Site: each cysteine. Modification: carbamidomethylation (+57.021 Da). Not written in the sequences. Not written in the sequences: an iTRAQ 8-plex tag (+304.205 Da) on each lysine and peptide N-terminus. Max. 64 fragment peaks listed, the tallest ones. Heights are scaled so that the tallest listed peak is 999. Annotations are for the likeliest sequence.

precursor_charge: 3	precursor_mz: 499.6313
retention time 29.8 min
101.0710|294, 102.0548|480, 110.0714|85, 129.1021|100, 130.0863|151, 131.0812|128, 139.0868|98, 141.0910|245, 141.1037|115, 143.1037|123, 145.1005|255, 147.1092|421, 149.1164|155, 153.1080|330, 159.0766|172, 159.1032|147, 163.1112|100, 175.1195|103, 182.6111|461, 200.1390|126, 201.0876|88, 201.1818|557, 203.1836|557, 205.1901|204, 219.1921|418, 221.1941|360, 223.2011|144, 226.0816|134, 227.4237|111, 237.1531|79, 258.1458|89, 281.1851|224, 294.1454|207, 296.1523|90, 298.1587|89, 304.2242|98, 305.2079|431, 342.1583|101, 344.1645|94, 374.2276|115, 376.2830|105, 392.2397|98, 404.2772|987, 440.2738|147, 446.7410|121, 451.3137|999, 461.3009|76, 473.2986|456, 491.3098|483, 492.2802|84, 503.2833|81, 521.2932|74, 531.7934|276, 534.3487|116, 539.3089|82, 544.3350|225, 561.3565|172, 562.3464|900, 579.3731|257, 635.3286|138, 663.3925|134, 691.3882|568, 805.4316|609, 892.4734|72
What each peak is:
y(1) +K: 451.3137
y(2) +Q: 579.3731
b(1) +V: 404.2772
b(2) +S: 491.3098
b(3) +A: 562.3464
b(4) +E: 691.3882
b(5) +N: 805.4316
b(2)-H2O: 473.2986
b(3)-H2O: 544.3350
a(1): 376.2830
a(3): 534.3487
a(4): 663.3925
immonium Q: 101.0710
immonium E: 102.0548
cleaved tag: 305.2079
Best candidate: VSAENLQK - confident
Elemental formula: C51[13C]14H113N17[15N]2O20
Theoretical neutral mass: 1495.8820 Da
Precursor mass error: -6.6 ppm
Bonds covered: 7 of 7
Precursor neutral mass: 1495.872 Da
Order not fixed by the main ion series: none

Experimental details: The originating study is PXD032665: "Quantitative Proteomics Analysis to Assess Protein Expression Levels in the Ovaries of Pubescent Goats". Species: Capra hircus. Sample conditions: strain: Anhui white goat; material: ovary; itraq mix: prepubertal and pubertal ovaries. The peptides result from digestion with trypsin. The spectra were recorded on Q Exactive HF.